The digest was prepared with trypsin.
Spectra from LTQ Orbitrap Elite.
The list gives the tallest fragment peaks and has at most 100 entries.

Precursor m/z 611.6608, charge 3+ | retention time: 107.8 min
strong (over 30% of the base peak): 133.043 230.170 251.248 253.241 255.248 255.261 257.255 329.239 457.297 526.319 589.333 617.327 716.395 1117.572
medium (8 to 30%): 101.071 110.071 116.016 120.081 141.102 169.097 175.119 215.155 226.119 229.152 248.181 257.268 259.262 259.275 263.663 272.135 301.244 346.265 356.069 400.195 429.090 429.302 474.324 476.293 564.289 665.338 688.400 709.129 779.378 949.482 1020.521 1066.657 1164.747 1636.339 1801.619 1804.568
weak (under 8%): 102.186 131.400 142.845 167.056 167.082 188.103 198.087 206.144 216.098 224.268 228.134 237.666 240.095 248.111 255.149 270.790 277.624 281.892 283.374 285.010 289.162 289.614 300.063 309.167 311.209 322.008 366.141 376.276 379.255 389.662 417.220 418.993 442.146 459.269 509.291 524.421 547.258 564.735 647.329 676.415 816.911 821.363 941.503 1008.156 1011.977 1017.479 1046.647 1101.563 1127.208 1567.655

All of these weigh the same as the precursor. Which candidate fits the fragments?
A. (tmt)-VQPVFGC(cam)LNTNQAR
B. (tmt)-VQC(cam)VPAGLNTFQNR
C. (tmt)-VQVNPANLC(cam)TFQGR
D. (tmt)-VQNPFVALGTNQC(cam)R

Answer: B ((tmt)-VQC(cam)VPAGLNTFQNR).

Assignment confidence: near certain
Assigned peaks:
| m/z | ion |
|---|---|
| 101.071 | immonium Q |
| 120.081 | immonium F |
| 133.043 | immonium C(cam) |
| 175.119 | y1+ |
| 226.119 | internal PAG |
| 230.170 | cleaved tag |
| 272.135 | y2-NH3+ |
| 289.162 | y2+ |
| 301.244 | a1+ |
| 329.239 | b1+ |
| 400.195 | y3-NH3+ |
| 417.220 | y3+ |
| 429.302 | a2+ |
| 457.297 | b2+ |
| 547.258 | y4-NH3+ |
| 564.289 | y4+ |
| 589.333 | a3+ |
| 617.327 | b3+ |
| 647.329 | y5-H2O+ |
| 665.338 | y5+ |
| 688.400 | a4+ |
| 716.395 | b4+ |
| 779.378 | y6+ |
| 941.503 | b7+ |
| 949.482 | y8+ |
| 1020.521 | y9+ |
| 1117.572 | y10+ |